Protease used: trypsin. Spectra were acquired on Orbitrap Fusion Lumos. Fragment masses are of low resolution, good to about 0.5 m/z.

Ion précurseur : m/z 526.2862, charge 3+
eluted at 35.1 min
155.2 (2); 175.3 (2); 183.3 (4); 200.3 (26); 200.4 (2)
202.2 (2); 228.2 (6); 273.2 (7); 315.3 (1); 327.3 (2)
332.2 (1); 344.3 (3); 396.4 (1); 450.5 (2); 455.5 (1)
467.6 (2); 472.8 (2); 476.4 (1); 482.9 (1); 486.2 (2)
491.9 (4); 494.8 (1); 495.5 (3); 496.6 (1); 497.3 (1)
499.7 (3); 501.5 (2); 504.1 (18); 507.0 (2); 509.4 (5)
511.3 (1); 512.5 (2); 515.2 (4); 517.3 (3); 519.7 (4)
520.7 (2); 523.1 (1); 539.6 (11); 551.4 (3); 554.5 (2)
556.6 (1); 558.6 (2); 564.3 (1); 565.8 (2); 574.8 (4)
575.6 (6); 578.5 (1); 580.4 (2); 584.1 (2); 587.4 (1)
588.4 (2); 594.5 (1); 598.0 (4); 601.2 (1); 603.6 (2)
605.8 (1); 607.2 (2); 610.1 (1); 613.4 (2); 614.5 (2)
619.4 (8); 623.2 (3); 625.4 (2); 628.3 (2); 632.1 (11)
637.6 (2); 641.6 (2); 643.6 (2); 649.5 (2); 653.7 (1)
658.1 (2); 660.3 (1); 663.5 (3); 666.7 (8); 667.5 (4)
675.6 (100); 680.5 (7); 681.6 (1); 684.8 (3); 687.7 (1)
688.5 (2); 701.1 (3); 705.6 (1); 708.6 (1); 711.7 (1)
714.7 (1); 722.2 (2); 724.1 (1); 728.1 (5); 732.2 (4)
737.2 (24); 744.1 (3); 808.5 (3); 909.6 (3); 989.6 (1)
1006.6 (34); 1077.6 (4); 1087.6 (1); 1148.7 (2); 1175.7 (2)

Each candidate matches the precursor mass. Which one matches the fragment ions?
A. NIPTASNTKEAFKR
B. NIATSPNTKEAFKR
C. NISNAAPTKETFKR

It's C: NISNAAPTKETFKR. The matched b and y ions number 9 for A, 9 for B and 20 for C.

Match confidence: very high
Fragment annotation: [(175.3, "y(1) +R"), (551.4, "y(4) +TFK"), (680.5, "y(5) +E"), (808.5, "y(6) +K"), (909.6, "y(7) +T"), (1006.6, "y(8) +P"), (504.1, "y(8)(2+)"), (1077.6, "y(9) +A"), (539.6, "y(9)(2+)"), (1148.7, "y(10) +A"), (574.8, "y(10)(2+)"), (632.1, "y(11)(2+) +N"), (675.6, "y(12)(2+) +S"), (732.2, "y(13)(2+) +I"), (228.2, "b(2) +NI"), (663.5, "y(5)-NH3"), (200.3, "a(2)"), (681.6, "y(5) 13C")]